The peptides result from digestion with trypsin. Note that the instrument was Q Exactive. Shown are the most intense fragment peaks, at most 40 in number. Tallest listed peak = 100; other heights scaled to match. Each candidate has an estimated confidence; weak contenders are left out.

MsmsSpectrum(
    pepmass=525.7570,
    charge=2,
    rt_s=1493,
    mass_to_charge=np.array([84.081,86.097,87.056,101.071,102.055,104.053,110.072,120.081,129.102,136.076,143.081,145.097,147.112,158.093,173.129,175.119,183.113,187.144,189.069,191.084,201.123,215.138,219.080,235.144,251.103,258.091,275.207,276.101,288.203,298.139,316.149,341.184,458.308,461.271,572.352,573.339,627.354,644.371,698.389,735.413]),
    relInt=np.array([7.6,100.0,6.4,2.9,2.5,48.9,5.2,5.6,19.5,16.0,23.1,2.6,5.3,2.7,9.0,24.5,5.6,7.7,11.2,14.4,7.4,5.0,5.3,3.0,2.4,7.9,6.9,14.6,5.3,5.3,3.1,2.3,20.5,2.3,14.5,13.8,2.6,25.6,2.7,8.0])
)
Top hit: MGSMADAVIR - almost certain
Formula: C42H75N13O14S2; Theoretical neutral mass: 1049.4998 Da; Precursor error: -0.3 ppm; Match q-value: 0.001; Precursor neutral mass: 1049.499 Da
Interpreted peaks:
| m/z | ion |
|---|---|
| 86.097 | immonium L/I |
| 104.053 | immonium M |
| 644.371 | y6 |
| 175.119 | y1 |
| 458.308 | y4 |
| 276.101 | b3 |
| 191.084 | internal SM-CO |
| 573.339 | y5 |
| 189.069 | b2 |
| 258.091 | b3-H2O |
| 219.080 | internal SM |
| 288.203 | y2 |
| 158.093 | y1-NH3 |